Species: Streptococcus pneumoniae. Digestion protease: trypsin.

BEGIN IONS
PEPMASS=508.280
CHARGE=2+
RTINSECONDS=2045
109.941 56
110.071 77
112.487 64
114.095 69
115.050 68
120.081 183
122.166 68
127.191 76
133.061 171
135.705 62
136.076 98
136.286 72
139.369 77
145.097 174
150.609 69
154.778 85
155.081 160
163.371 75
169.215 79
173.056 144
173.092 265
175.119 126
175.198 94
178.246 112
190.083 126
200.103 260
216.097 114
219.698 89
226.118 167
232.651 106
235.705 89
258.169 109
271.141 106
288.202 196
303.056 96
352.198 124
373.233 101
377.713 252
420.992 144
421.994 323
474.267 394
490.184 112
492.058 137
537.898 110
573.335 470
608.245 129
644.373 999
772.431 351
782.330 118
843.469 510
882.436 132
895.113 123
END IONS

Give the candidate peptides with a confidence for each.
ATAQAVGELR, very strong

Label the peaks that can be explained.
175.119 → y1
288.202 → y2
474.267 → y4
573.335 → y5
644.373 → y6
772.431 → y7
843.469 → y8
173.092 → b2
377.713 → y7-H2O^2+
155.081 → b2-H2O
226.118 → b3-H2O
145.097 → a2
200.103 → int(AQ)
271.141 → int(AQA)

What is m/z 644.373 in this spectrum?
The signal at m/z 644.373 corresponds to y6, namely the last 6 residues (AVGELR), charge 1+.

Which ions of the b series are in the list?
b2.

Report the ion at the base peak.
m/z 644.373 = y6; the last 6 residues (AVGELR), charge 1+.